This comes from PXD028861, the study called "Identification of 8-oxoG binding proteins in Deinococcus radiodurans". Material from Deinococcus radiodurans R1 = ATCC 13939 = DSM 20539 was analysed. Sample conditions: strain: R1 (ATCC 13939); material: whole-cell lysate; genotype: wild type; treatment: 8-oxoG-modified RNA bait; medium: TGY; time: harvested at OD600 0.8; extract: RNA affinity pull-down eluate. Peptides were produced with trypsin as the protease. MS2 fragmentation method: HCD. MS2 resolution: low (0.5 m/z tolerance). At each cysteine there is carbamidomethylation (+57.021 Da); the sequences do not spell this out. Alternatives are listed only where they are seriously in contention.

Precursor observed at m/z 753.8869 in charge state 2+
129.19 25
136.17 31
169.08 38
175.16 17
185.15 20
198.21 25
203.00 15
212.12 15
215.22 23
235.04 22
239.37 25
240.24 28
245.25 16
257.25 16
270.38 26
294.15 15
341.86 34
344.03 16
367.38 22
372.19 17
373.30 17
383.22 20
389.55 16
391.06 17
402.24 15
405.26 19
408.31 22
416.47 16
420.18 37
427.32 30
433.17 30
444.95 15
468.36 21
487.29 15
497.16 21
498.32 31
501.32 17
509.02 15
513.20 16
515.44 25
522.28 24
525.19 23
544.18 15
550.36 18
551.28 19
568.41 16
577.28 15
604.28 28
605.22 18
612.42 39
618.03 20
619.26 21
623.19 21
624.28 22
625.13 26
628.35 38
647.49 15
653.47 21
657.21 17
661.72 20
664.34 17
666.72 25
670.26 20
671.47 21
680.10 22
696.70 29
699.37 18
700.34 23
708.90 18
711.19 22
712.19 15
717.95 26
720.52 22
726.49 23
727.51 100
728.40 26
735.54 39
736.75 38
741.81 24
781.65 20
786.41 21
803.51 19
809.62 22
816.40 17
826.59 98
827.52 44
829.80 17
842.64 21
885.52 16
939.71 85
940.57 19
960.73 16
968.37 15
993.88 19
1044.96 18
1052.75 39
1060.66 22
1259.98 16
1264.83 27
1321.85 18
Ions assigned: 175.16 -> y1; 215.22 -> a3; 427.32 -> y3; 498.32 -> y4; 550.36 -> b6-H2O; 568.41 -> b6; 661.72 -> y12^2; 727.51 -> y6; 728.40 -> y6+i; 826.59 -> y7; 827.52 -> y7+i; 939.71 -> y8; 940.57 -> y8+i; 1052.75 -> y9; 1264.83 -> y11; 1321.85 -> y12
Hits:
- GQGPDLIVTQAHDR (prob. 99%)
Modifications: none
Calculated mass: 1505.7587 Da
Mass error: +0.4 ppm
Share of listed intensity explained: 25%
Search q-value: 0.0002
Source protein: Maltose ABC transporter, periplasmic maltose-binding protein (DR_0561, Q9RWV4)
Residues: 71-84
Observed mass: 1505.759 Da